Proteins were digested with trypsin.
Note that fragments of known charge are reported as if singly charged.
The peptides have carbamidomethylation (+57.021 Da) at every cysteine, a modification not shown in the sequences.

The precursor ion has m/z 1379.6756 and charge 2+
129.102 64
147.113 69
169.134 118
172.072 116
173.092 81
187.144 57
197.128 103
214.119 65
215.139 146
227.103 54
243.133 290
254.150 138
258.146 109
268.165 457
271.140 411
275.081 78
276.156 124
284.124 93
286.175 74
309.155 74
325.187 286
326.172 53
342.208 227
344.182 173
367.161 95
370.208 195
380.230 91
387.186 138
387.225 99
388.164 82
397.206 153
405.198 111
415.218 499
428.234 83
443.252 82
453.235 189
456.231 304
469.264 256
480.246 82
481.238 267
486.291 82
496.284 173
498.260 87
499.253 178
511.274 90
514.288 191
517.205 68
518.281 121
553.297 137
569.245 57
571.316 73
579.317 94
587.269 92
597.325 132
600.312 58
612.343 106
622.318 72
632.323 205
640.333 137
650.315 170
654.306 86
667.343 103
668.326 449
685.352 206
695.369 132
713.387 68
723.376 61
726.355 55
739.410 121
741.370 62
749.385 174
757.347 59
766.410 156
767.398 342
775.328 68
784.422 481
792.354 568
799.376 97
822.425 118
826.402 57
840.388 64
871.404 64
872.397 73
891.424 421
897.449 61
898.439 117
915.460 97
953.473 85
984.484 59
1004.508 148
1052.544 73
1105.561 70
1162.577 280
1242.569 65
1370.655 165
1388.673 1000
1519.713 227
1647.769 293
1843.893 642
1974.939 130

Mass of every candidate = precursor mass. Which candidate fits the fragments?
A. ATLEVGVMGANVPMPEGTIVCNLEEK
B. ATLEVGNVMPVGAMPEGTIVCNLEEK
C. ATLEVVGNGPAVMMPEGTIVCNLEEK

ATLEVGNVMPVGAMPEGTIVCNLEEK, candidate B. The counts of b and y ions that match are 19 for A, 22 for B and 19 for C.

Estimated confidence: high
Assigned peaks: y1-H2O = 129.10 | y1 = 147.11 | int PV-CO = 169.13 | int GN = 172.07 | b2 = 173.09 | int TL-CO = 187.14 | int PV = 197.13 | int NV = 214.12 | int TL = 215.14 | int PE = 227.10 | int LE = 243.13 | int PVG = 254.15 | y2-H2O = 258.15 | b3-H2O = 268.17 | int VGN = 271.14 | int CN = 275.08 | y2 = 276.16 | int PEG = 284.12 | b3 = 286.18 | int PVGA = 325.19 | int TLE-H2O = 326.17 | int TLE = 344.18 | int VGNV = 370.21 | y3-H2O = 387.19 | a4 = 387.23 | int CNL = 388.16 | b4-H2O = 397.21 | y3 = 405.20 | b4 = 415.22 | int TLEV = 443.25 | int PVGAM = 456.23 | a5 = 486.29 | int PEGTI = 498.26 | b5 = 514.29 | int CNLE = 517.21 | y4 = 518.28 | b6-H2O = 553.30 | int PEGTIV = 597.33 | y5 = 632.32 | b7-H2O = 667.34 | b7-NH3 = 668.33 | b7 = 685.35 | b8-H2O = 766.41 | b8-NH3 = 767.40 | y6-NH3 = 775.33 | b8 = 784.42 | y6 = 792.35 | y7 = 891.42 | b9-H2O = 897.45 | b9-NH3 = 898.44 | b9 = 915.46 | y8 = 1004.51 | y9 = 1105.56 | y10 = 1162.58 | y12 = 1388.67 | y13 = 1519.71 | y15 = 1647.77 | y17 = 1843.89 | y18 = 1974.94